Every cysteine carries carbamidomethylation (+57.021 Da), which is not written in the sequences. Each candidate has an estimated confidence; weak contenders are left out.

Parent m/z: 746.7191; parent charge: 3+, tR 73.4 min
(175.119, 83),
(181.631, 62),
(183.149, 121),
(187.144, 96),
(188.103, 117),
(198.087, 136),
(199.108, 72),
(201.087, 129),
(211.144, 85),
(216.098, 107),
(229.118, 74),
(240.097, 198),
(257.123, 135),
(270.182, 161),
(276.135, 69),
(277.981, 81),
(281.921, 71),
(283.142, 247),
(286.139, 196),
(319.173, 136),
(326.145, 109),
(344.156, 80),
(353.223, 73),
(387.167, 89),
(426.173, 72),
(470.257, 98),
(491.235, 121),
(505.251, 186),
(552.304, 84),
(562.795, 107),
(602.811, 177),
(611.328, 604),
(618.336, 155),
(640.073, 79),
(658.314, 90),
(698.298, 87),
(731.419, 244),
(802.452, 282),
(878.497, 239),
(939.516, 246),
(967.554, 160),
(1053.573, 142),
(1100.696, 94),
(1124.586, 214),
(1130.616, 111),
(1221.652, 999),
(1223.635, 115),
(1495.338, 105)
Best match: NTQQFIDGLPANHALLWGSR - 0.50 or NTQQFLDGLPANHALLWGSR - 0.50
The sequence fits with Ile and with Leu.
Observed mass: 2237.135 Da
Explained peaks for the first candidate: 175.119 = y1; 183.149 = int. LP-CO; 188.103 = a2; 198.087 = b2-H2O; 211.144 = int. LP; 216.098 = b2; 229.118 = int. ID; 257.123 = int. QQ; 276.135 = int. QF; 283.142 = int. PAN; 286.139 = int. IDG; 319.173 = y3; 326.145 = b3-H2O; 344.156 = b3; 470.257 = y8++; 491.235 = int. PANHA; 505.251 = y4; 562.795 = y10++; 602.811 = y11-NH3++; 611.328 = y11++; 618.336 = y5; 731.419 = y6; 802.452 = y7; 939.516 = y8; 1124.586 = y10; 1221.652 = y11

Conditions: Proteolytic enzyme: trypsin. MS2 spectra: HCD, acquired on Q Exactive.